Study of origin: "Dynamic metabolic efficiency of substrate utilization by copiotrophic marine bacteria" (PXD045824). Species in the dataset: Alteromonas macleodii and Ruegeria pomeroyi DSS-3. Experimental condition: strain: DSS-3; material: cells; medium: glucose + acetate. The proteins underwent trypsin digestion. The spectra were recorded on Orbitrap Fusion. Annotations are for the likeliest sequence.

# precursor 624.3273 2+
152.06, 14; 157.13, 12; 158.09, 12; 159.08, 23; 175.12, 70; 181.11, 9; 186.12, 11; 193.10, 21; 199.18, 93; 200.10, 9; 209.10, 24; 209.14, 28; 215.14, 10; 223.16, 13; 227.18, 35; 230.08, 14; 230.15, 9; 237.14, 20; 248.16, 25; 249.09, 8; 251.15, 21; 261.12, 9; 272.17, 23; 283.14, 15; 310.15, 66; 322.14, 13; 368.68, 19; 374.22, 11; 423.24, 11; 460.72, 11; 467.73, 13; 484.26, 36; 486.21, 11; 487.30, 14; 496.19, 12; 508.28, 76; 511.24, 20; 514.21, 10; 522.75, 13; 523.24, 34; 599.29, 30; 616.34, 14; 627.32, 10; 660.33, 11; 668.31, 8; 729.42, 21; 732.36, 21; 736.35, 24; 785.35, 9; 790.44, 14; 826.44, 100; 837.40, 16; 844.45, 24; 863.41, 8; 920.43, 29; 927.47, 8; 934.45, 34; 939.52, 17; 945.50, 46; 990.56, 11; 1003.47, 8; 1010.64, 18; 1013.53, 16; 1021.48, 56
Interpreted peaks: 248.16 y2 +TK, 508.28 y4 +PY, 732.36 y6 +SH, 863.41 y7 +M, 920.43 y8 +G, 460.72 y8^2+, 1021.48 y9 +T, 511.24 y9^2+, 227.18 b2 +LL, 230.15 y2-H2O, 1003.47 y9-H2O, 199.18 a2
Match: LLTGMSHPYTK [0.99]
Formula: C56H90N14O16S; Calculated monoisotopic mass: 1246.6380 Da; Precursor mass error: +1.6 ppm; Cleavages seen: 6 of 10; Neutral mass: 1246.640 Da; Residues whose order the peaks leave open: S6-H7, P8-Y9, T10-K11
Probable co-eluting peptide: TGYM[+15.9949]TTIHAYTGDQPTHDTAHR/4 at m/z 623.28, with 159.08 b2, 175.12 y1, 322.14 b3, 484.26 y4, 599.29 y5, 736.35 y6, 837.40 y7, 934.45 y8